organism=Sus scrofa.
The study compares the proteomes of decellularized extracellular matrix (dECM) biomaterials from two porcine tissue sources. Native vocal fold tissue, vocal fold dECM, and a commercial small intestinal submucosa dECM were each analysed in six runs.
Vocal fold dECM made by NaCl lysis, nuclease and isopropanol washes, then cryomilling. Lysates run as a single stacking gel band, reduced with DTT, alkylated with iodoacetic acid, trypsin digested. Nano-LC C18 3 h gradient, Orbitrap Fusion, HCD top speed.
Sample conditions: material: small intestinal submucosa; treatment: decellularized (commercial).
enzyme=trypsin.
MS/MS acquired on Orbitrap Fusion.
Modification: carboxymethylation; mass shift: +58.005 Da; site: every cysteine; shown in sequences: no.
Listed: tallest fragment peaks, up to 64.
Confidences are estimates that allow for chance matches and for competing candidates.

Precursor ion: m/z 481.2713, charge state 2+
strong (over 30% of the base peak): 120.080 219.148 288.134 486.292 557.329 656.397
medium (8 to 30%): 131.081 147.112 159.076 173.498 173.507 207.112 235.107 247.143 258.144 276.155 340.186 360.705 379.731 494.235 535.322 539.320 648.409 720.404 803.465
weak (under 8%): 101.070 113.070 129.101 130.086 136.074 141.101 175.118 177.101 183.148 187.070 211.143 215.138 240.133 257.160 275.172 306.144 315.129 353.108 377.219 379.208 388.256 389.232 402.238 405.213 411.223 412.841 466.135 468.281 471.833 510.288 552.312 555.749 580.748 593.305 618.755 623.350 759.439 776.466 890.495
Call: ASFVAPLEK 99%
Mods: none
Elemental formula: C45H72N10O13
Theoretical neutral mass: 960.5280 Da
Matched intensity: 71%
Backbone bonds with an ion: 7 of 8
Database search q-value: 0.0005
Neutral mass: 960.528 Da
Order not fixed by the main ion series: P6-L7
Fragment ions:
mz,ion
120.080,imm F
129.101,y1-H2O
130.086,y1-NH3
131.081,a2
147.112,y1
159.076,b2
183.148,PL-CO internal
207.112,SF-CO internal
211.143,PL internal
219.148,FV-CO internal
235.107,SF internal
247.143,FV internal
258.144,y2-H2O
276.155,y2
288.134,b3-H2O
306.144,b3
340.186,PLE internal
377.219,a4
402.238,y7²⁺
405.213,b4
411.223,APLE internal
468.281,y4-H2O
486.292,y4
539.320,y5-H2O
557.329,y5
656.397,y6
803.465,y7
890.495,y8